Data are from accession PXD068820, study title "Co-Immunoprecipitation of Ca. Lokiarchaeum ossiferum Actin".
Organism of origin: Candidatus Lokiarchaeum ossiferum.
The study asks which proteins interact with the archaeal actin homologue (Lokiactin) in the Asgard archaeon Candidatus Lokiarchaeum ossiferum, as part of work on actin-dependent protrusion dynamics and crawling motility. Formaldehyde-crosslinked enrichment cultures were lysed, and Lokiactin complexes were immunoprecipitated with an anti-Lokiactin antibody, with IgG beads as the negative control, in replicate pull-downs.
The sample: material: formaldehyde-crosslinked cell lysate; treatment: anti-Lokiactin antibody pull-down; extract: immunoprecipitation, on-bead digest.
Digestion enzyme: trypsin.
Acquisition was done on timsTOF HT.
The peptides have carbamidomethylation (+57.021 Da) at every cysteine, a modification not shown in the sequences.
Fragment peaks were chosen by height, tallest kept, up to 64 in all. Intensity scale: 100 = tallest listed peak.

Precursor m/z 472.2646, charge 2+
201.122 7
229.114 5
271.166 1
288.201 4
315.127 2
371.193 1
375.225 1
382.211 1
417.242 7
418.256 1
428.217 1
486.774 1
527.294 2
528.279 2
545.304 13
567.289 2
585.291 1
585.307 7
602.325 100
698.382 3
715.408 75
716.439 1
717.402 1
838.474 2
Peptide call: DLLGQELR
Confidence: almost certain, 99%
Modifications: none
Elemental formula: C40H70N12O14
Monoisotopic mass: 942.5134 Da
Error: +1.3 ppm
Share of listed intensity explained: 94%
Cleavages seen: 5 of 7
Protein match: 50S ribosomal protein L3 (NEF87_002719, A0ABY6HSF2)
Explained peaks: 288.201 (y2), 417.242 (y3), 545.304 (y4), 602.325 (y5), 715.408 (y6), 229.114 (b2), 527.294 (y4-H2O), 528.279 (y4-NH3), 585.307 (y5-NH3), 698.382 (y6-NH3), 201.122 (a2), 315.127 (GQE internal), 371.193 (QEL internal)